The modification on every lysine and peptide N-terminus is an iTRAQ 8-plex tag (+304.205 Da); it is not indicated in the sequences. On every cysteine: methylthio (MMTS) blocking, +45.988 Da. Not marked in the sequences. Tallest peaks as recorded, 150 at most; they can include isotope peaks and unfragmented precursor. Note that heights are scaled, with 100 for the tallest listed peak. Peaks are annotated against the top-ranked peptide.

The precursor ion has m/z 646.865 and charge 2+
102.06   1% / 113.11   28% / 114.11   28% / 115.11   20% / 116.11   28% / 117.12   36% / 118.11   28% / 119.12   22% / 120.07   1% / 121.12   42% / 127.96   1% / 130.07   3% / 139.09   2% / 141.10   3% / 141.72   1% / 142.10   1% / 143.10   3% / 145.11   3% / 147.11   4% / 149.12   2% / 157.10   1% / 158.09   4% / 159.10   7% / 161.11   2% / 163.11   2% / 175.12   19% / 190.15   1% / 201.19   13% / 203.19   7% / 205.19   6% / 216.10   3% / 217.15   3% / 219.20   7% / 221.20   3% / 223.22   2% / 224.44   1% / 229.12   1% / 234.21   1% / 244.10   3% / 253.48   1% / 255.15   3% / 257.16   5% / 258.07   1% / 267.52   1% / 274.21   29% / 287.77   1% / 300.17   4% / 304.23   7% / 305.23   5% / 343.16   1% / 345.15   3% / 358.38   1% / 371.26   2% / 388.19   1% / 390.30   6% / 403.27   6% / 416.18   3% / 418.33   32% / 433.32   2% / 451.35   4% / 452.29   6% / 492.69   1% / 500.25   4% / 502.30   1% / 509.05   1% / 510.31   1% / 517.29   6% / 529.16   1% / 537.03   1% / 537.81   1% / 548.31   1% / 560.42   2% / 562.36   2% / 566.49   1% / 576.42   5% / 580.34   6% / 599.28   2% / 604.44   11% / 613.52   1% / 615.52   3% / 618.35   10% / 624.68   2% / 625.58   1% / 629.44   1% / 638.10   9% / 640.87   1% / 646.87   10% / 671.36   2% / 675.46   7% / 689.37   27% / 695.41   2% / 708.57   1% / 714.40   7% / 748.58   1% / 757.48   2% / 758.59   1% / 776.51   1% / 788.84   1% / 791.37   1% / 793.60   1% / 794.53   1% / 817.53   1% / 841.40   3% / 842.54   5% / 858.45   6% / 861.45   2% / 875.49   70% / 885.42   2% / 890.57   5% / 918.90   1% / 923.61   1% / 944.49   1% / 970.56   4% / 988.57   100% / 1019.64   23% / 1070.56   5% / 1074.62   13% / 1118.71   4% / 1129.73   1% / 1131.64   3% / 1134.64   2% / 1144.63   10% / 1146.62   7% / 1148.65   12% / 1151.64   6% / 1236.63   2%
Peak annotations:
y1-17: 158.09
immonium W: 159.10
y1: 175.12
y2-17: 257.16
y2: 274.21
a1: 390.30
y3: 403.27
b1: 418.33
y4-17: 500.25
y4: 517.29
a2: 576.42
b2: 604.44
y5: 618.35
precursor-18^2+: 638.10
b3: 675.46
y6: 689.37
y7-17: 858.45
y7: 875.49
b5: 890.57
b6: 1019.64
b7: 1118.71
Possible identities:
1) LWATNEVR - confident, 99%
Matched intensity: 33% | Bonds covered: 7 of 7 | Residues the ladder does not order: none

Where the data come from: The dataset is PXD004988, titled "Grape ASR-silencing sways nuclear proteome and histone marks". The sample was taken from Vitis vinifera. Experimental condition: strain: 41B embryogenic cell line; material: nuclei of embryogenic suspension cells; medium: half-strength MS medium with glycerol, maltose and naphthoxyacetic acid; extract: NaCl fraction (nucleosolic proteins); itraq mix: wild type (4 channels) and VvMSA-RNAi (4 channels). Digestion: trypsin. Instrument = LTQ Orbitrap Velos. Fragments were measured at unit resolution, so match them within 0.5 m/z.